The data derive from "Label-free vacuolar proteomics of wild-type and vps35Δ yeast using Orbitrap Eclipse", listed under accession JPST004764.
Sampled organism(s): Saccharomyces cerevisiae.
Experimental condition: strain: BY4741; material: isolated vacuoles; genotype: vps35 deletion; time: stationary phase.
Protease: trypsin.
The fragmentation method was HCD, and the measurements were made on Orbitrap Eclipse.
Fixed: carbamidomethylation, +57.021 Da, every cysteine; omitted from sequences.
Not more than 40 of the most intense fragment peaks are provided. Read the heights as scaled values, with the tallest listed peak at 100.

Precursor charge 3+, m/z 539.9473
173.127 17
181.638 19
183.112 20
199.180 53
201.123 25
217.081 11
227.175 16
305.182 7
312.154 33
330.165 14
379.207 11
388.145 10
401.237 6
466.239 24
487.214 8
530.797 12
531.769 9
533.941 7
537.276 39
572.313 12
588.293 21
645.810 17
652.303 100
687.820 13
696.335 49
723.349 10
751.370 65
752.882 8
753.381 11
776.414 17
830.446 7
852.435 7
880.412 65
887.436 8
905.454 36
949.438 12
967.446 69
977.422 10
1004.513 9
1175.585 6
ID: LLTDGNVEDDKLGTK (confidence 99%)
Precursor mass error: -3.5 ppm; Bond coverage: 8 of 14; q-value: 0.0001; Protein match: Vacuolar membrane protease (PFF1, P38244); Position in protein: 902-916; Species: Saccharomyces cerevisiae; Order taken from the database: G5-N6, D9-L12, G13-K15
Matched peaks: 199.18 a2 | 696.34 y13^2+ | 905.45 y8 | 312.15 internal LTD-18 | 201.12 y4-17^2+ | 588.29 y11^2+ | 776.41 y7 | 645.81 y12^2+ | 227.18 b2 | 330.17 internal LTD | 687.82 y13-17^2+ | 753.38 y14^2+ 13C | 388.15 internal TDGN | 1004.51 y9 | 887.44 y8-18 | 752.88 y14^2+ | 305.18 y3 | 533.94 precursor-18^3+ | 401.24 y4-17 | 1175.59 y11